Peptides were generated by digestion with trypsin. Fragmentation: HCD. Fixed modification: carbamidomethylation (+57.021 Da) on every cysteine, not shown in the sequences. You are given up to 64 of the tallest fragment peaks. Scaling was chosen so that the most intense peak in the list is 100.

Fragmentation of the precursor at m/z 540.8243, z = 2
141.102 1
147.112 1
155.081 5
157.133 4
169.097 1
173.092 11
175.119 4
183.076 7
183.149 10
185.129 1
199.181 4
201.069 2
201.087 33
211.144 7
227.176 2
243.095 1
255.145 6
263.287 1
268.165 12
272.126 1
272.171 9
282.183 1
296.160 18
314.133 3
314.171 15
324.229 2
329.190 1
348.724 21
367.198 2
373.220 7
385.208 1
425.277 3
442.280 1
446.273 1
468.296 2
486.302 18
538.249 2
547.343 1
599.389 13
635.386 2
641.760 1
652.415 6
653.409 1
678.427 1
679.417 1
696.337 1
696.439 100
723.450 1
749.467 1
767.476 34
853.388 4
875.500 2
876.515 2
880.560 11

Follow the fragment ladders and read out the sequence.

Given a precursor m/z of 540.8243 and a charge of 2+, the neutral mass equals 1079.634 Da.

With water plus a proton (19.018) as the starting point, the y ladder from the C-terminus reads:
y1 175.119: +156.101 = R
y2 272.171: +97.052 = P
y3 373.220: +101.049 = T
y4 486.302: +113.082 = L/I
y5 599.389: +113.087 = L/I
y6 696.439: +97.050 = P
y7 767.476: +71.037 = A
y8 880.560: +113.084 = L/I
Delta (MH+ - last y): 200.08 = a gap consistent with A + E

b ladder as read from the N-terminus, with a proton (1.007) as the base:
b2 201.087: +200.080 = a gap consistent with A + E
b3 314.171: +113.084 = L/I
b4 385.208: +71.037 = A

So far the sequence reads <gap 200.080>LAPLLTPR, with masses in place of the unread parts. L = Leu or Ile.

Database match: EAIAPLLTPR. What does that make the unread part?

- EA: calculated 200.080, observed 200.080
Calculated mass 1079.634 Da; observed 1079.634 Da.

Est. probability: 99%
Identified fragments:
| m/z | ion |
|---|---|
| 696.439 | y6 |
| 767.476 | y7 |
| 201.087 | b2 |
| 348.724 | y6 2+ |
| 296.160 | b3-H2O |
| 486.302 | y4 |
| 314.171 | b3 |
| 599.389 | y5 |
| 173.092 | a2 |
| 880.560 | y8 |
| 183.149 | int. PL-CO |
| 272.171 | y2 |
| 373.220 | y3 |
| 183.076 | b2-H2O |
| 211.144 | int. PL |
| 255.145 | y2-NH3 |
| 157.133 | int. AI-CO |
| 175.119 | y1 |
| 199.181 | int. LL-CO |
| 425.277 | int. PLLT |
| 367.198 | b4-H2O |
| 227.176 | int. LL |
| 324.229 | int. PLL |
| 468.296 | y4-H2O |
| 678.427 | y6-H2O |
| 185.129 | int. AI |
| 169.097 | int. AP |
| 141.102 | int. AP-CO |
| 385.208 | b4 |
| 679.417 | y6-NH3 |
| 749.467 | y7-H2O |
| 282.183 | int. IAP |